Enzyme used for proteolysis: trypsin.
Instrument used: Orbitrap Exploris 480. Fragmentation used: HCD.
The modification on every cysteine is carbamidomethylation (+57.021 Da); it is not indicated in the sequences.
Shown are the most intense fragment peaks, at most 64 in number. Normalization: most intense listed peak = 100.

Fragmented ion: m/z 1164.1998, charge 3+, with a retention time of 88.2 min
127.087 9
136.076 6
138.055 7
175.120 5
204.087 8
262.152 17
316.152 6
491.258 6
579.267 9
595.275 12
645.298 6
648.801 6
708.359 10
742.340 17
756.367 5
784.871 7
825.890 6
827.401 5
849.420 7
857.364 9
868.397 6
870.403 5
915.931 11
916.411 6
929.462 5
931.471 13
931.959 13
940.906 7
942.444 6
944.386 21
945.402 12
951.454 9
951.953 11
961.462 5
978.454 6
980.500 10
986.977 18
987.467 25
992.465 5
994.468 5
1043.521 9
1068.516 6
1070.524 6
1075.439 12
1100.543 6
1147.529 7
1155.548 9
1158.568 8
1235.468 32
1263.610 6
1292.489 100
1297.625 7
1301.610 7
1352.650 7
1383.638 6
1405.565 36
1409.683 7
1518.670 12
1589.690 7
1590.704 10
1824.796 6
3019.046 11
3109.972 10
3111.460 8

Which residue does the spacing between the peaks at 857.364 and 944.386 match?
The gap is 87.022, which matches serine (S), residue mass 87.032.

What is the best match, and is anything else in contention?
  GPPDEVICKENISEVYAALLGCMSDYTTDSR - high, 99%

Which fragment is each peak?
ion	m/z
a2	127.087
Imm-Y	136.076
y1	175.120
y2	262.152
internal SEV	316.152
y5	579.267
b6	595.275
b7	708.359
y6	742.340
b14²⁺	784.871
b15-NH3²⁺	825.890
y7	857.364
b8	868.397
b16²⁺	915.931
b17-H2O²⁺	942.444
y8	944.386
b17²⁺	951.454
b17²⁺+i	951.953
b18²⁺	986.977
b19²⁺	1043.521
y9	1075.439
y10	1235.468
y11	1292.489
b12	1352.650
y12	1405.565
y13	1518.670
y14	1589.690
y14+i	1590.704

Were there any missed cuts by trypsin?
1 missed: after K9.

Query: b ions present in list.
b6, b7, b8, b12, b14, b16, b17, b18 and b19.